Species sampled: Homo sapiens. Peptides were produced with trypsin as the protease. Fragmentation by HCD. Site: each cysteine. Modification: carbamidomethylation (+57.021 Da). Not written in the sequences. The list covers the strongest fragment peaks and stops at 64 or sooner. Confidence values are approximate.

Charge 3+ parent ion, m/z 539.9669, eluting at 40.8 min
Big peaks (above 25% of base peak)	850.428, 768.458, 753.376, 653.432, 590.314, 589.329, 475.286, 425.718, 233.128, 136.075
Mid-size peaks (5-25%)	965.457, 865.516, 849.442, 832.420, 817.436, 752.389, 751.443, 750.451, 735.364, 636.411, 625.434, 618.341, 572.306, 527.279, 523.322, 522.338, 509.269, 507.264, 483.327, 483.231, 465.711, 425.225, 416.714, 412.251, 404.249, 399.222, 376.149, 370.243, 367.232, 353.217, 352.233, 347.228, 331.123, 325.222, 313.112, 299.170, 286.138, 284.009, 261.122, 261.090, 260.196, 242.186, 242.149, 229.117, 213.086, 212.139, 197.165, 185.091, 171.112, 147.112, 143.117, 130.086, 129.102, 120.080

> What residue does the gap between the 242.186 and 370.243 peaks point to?
Subtraction gives 128.057, which matches the residue mass of glutamine (Q) (128.059).

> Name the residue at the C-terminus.
K (lysine).

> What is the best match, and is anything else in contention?
KIQLGIDPYN[+0.9840]AGSLK
Estimated probability: 99%

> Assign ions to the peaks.
| m/z | ion |
|---|---|
| 147.11 | y1 |
| 260.20 | y2 |
| 347.23 | y3 |
| 404.25 | y4 |
| 475.29 | y5 |
| 590.31 | y6 |
| 753.38 | y7 |
| 850.43 | y8 |
| 425.72 | y8^2 |
| 965.46 | y9 |
| 483.23 | y9^2 |
| 242.19 | b2 |
| 370.24 | b3 |
| 483.33 | b4 |
| 653.43 | b6 |
| 768.46 | b7 |
| 865.52 | b8 |
| 572.31 | b10^2 |
| 129.10 | y1-H2O |
| 130.09 | y1-NH3 |
| 735.36 | y7-H2O |
| 832.42 | y8-H2O |
| 416.71 | y8-H2O^2 |
| 352.23 | b3-H2O |
| 353.22 | b3-NH3 |
| 522.34 | b5-H2O |
| 523.32 | b5-NH3 |
| 636.41 | b6-NH3 |
| 750.45 | b7-H2O |
| 625.43 | a6 |
| 143.12 | int LG-CO |
| 171.11 | int LG |
| 185.09 | int DP-CO |
| 213.09 | int DP |
| 229.12 | int ID |
| 233.13 | int PY-CO |
| 242.15 | int IQ |
| 261.12 | int PY |
| 286.14 | int GID |
| 299.17 | int QLG |
| 331.12 | int N[+0.9840]AGS |
| 376.15 | int DPY |
| 399.22 | int LGID |
| 136.08 | immonium Y |

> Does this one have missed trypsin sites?
After K1; 1 in total.